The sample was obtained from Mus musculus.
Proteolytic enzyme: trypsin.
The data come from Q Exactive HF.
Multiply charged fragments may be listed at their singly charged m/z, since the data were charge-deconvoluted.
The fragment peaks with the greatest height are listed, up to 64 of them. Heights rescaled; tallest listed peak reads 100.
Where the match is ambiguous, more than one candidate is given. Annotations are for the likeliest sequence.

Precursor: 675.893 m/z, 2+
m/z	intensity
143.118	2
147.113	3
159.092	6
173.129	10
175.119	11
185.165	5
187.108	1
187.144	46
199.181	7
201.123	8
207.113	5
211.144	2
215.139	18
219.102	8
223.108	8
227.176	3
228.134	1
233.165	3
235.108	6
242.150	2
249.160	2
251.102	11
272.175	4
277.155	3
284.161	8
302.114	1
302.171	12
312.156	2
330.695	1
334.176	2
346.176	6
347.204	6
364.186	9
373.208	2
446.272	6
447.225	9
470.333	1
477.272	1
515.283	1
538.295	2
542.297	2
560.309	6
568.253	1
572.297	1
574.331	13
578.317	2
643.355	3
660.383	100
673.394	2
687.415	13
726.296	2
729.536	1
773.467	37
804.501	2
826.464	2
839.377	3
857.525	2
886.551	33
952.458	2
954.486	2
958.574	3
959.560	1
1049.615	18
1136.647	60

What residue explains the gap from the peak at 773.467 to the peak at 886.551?
Spacing 113.084 -> leucine or isoleucine (L/I), residue mass 113.084.

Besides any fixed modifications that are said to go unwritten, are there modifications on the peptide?
No modification to report.

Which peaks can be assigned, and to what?
173.13 [int LS-CO], 175.12 [y1+], 187.14 [a2+], 199.18 [int LL-CO], 201.12 [int LS], 211.14 [int LP], 215.14 [b2+], 223.11 [int SY-CO], 227.18 [int LL], 249.16 [int YL-CO], 251.10 [int SY], 277.16 [int YL], 284.16 [b3-H2O+], 302.17 [b3+], 330.70 [y5++], 346.18 [int LSY-H2O], 364.19 [int LSY], 447.23 [b4-H2O+], 477.27 [int LSYL], 560.31 [b5-H2O+], 578.32 [b5+], 643.36 [y5-NH3+], 660.38 [y5+], 673.39 [b6-H2O+], 773.47 [y6+], 886.55 [y7+], 1049.62 [y8+], 1136.65 [y9+]

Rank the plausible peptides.
TLSYLLPLFQR
Confidence: near certain

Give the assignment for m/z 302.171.
m/z: 302.171 | Ion: b3+ | Description: the first 3 residues (TLS), charge 1+

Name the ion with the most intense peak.
The identity of the m/z 660.383 peak is y5+: the last 5 residues (PLFQR), charge 1+.